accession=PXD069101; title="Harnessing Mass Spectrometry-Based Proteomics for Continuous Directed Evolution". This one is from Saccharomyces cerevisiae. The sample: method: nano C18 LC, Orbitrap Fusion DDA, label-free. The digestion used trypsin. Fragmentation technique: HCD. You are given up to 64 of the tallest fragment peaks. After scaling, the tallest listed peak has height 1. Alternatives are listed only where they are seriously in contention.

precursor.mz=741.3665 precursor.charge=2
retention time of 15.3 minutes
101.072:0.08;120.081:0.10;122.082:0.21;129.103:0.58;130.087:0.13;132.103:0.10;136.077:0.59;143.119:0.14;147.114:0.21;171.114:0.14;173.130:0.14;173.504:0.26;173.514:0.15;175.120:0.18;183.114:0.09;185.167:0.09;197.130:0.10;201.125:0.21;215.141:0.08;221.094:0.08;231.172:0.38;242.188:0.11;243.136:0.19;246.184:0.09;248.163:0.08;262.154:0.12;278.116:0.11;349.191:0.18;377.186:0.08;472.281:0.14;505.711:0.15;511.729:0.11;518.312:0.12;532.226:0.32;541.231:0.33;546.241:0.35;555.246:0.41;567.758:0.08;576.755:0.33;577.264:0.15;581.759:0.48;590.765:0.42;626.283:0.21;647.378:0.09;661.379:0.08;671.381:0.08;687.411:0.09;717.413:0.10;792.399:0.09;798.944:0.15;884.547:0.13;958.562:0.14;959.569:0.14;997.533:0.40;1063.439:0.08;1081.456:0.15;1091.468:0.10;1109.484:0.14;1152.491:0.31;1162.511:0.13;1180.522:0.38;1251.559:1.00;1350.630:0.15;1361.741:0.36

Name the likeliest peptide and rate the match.
VPTVEHEDDSAAVI
Confidence: 99%
Competing matches: none close

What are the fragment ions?
- y1, 132.103
- b2, 197.130
- y2, 231.172
- b9++, 511.729
- b10-H2O++, 546.241
- b10++, 555.246
- b11-H2O++, 581.759
- b11++, 590.765
- b12++, 626.283
- b7, 792.399
- b10-H2O, 1091.468
- b10, 1109.484
- b11-H2O, 1162.511
- b11, 1180.522
- b12, 1251.559
- b13, 1350.630

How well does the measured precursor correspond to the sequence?
The m/z should be 741.3596 in theory, so the error is +9.4 ppm.

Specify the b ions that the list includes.
b2, b7, b9, b10, b11, b12 and b13.

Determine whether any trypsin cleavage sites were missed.
No missed sites.

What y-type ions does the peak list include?
y1 and y2.